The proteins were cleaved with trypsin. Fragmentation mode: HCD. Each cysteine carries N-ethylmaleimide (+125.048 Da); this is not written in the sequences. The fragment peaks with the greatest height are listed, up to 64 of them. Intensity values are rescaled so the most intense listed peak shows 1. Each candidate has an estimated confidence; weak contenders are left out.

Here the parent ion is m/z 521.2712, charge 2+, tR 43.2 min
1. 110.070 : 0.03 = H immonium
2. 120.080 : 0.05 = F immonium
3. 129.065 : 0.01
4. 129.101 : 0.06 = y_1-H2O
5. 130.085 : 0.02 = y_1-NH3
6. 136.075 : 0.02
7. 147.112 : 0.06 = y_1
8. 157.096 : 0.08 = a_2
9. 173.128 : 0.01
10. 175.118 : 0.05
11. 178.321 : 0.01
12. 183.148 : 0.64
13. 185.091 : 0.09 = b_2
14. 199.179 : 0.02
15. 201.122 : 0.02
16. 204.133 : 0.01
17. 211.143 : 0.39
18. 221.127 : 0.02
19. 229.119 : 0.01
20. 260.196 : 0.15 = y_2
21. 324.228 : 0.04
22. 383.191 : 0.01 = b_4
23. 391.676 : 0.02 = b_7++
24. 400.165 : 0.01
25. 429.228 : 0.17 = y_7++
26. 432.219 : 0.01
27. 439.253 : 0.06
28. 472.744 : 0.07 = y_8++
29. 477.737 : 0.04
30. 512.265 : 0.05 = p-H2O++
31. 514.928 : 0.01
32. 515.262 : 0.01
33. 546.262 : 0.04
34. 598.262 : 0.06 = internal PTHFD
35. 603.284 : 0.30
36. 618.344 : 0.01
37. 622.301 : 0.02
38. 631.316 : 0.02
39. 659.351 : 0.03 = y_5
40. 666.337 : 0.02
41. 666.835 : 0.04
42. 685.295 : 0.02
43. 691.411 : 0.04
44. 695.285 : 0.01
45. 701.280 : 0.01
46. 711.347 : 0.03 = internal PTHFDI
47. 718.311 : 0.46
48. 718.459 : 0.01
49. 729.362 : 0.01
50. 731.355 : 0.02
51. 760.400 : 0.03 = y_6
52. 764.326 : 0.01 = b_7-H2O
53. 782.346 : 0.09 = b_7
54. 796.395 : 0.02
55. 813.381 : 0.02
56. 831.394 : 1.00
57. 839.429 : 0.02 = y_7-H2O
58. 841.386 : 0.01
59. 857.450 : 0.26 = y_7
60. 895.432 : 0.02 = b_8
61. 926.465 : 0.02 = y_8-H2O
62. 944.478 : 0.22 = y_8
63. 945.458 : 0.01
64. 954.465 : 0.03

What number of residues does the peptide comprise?
Peptide length = 9 residues.

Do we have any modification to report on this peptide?
Modifications to report: none.

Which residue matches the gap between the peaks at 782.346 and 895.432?
The spacing of 113.086 matches leucine or isoleucine (L/I), whose residue mass is 113.084.

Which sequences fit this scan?
  PSPTHFDIK 0.99

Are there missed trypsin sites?
No.

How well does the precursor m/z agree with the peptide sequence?
The m/z calculates to 521.2718, so the error is -1.2 ppm.

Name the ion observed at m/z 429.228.
m/z 429.228: y_7++, the last 7 residues (PTHFDIK), charge 2+.